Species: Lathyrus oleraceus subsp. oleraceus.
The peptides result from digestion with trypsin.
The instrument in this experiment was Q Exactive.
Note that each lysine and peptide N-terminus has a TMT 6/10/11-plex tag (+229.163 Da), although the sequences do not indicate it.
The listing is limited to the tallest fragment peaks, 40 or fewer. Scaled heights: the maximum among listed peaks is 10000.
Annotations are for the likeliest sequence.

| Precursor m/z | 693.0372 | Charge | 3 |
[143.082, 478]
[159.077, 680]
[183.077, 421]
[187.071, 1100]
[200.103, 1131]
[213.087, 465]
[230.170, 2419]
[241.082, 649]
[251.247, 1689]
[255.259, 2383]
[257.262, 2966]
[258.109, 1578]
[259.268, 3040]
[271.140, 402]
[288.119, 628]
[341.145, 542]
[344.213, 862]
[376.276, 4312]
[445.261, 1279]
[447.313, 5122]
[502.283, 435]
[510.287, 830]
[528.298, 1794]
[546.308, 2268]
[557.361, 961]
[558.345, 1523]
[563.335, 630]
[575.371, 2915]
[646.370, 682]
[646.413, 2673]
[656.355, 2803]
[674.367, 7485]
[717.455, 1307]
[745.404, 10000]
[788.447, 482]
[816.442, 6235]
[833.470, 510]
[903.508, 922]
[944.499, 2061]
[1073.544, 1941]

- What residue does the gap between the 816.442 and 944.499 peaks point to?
  The two peaks differ by 128.057; this matches glutamine (Q), residue mass 128.059.

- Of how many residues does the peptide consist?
  The peptide has 16 residues.

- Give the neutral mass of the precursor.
  Taking the proton mass 1.00728 off the m/z and then multiplying by 3 gives 2076.090 Da.

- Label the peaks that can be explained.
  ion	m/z
y1	376.276
y2	447.313
y3	575.371
y4	646.413
y7	903.508
b1	344.213
b2	445.261
b3	546.308
b4	674.367
b5	745.404
b6	816.442
b7	944.499
b8	1073.544
y3-H2O	557.361
y3-NH3	558.345
b3-H2O	528.298
b4-H2O	656.355
a4	646.370
a6	788.447
internal AA	143.082
internal TG	159.077
internal GE	187.071
internal QA	200.103
internal QE	258.109
internal QAA	271.140
internal ETG	288.119
whole tag	230.170

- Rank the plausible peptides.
  1. NTTQAAQETGEAAQAK [99%]